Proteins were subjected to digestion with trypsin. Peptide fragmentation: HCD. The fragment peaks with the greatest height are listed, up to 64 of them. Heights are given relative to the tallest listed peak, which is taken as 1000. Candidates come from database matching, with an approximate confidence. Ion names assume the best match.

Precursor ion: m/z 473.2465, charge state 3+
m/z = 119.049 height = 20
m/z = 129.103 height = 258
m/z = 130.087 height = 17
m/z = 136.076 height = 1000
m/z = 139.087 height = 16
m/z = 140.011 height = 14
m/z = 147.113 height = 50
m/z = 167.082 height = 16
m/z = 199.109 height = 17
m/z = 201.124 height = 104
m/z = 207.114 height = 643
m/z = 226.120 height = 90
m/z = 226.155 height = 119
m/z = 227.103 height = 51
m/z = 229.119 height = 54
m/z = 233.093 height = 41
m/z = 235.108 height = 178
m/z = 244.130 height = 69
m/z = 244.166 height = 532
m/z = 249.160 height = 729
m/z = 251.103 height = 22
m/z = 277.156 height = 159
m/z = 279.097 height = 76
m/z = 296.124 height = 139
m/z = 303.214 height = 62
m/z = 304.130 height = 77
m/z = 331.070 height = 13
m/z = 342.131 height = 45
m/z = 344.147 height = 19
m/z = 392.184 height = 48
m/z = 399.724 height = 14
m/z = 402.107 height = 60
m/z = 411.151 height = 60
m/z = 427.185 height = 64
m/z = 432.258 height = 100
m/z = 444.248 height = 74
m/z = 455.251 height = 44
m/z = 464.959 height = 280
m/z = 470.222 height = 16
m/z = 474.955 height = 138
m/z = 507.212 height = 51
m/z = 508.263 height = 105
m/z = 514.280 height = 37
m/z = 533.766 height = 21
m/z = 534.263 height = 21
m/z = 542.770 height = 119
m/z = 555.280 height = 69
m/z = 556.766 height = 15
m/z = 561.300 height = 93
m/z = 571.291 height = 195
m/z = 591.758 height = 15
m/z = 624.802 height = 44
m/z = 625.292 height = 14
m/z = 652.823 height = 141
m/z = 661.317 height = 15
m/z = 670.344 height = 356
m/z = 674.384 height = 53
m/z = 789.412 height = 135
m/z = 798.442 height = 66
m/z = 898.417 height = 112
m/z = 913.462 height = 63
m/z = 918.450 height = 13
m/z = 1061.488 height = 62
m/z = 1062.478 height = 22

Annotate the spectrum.
129.103 → y1-H2O
130.087 → y1-NH3
136.076 → immonium Y
147.113 → y1
199.109 → internal PE-CO
201.124 → internal DL-CO
226.155 → y2-H2O
227.103 → internal PE
229.119 → internal DL
244.130 → internal N[Deamidated]K
244.166 → y2
249.160 → a2
251.103 → internal YD-CO
277.156 → b2
279.097 → internal YD
344.147 → internal DLN[Deamidated]
392.184 → b3
399.724 → y7++
427.185 → internal PEAE
444.248 → y4
507.212 → internal YDLN[Deamidated]
555.280 → y5-H2O
571.291 → y10++
652.823 → y11++
670.344 → y6
798.442 → y7
913.462 → y8

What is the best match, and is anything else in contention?
IYDLN[Deamidated]KPEAEPK
Confidence in the match: firm

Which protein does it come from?
Serine-threonine kinase receptor-associated protein (STRAP, Q9Y3F4), residues 126 to 137.